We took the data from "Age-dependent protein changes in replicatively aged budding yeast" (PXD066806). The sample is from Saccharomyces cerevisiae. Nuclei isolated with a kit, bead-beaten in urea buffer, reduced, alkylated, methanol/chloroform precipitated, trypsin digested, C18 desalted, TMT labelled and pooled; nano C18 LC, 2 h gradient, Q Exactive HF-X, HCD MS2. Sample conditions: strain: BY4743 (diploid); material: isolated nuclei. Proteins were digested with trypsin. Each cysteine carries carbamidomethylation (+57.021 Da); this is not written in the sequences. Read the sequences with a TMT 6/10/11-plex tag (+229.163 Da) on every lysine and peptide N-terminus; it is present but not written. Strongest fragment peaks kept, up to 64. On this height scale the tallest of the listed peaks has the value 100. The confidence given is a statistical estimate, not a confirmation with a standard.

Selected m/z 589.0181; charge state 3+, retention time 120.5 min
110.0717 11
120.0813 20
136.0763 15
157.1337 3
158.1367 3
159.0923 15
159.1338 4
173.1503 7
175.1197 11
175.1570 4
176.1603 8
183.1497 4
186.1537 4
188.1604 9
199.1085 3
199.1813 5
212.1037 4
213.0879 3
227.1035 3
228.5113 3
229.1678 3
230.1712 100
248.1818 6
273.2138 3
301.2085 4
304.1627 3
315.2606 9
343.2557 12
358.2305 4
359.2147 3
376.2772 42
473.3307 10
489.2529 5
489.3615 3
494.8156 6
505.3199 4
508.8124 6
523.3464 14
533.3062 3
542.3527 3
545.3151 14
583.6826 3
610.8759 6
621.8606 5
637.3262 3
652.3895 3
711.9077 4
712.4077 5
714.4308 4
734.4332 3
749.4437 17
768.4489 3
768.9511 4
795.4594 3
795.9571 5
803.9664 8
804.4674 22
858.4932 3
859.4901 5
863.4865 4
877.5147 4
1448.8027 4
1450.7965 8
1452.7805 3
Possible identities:
1. LSDKNPEFK	almost certain
PTMs: only the fixed ones | Elemental formula: C72[13C]12H136N15[15N]3O22 | Theoretical neutral mass: 1764.0390 Da | Matched intensity: 50% | Bonds covered: 7 of 8 | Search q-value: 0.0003 | Protein: High-affinity nicotinic acid transporter (TNA1, P53322) | Taxon: Saccharomyces cerevisiae | Measured neutral mass: 1764.032 Da | Order not shown by the fragments: S2-D3
Identified fragments: {"376.2772": "y1", "523.3464": "y2", "652.3895": "y3", "749.4437": "y4", "863.4865": "y5", "610.8759": "y6²⁺", "711.9077": "y8²⁺", "343.2557": "b1", "545.3151": "b3", "508.8124": "b5²⁺", "621.8606": "b7²⁺", "315.2606": "a1", "120.0813": "imm(F)", "230.1712": "intact tag", "712.4077": "y8²⁺+i"}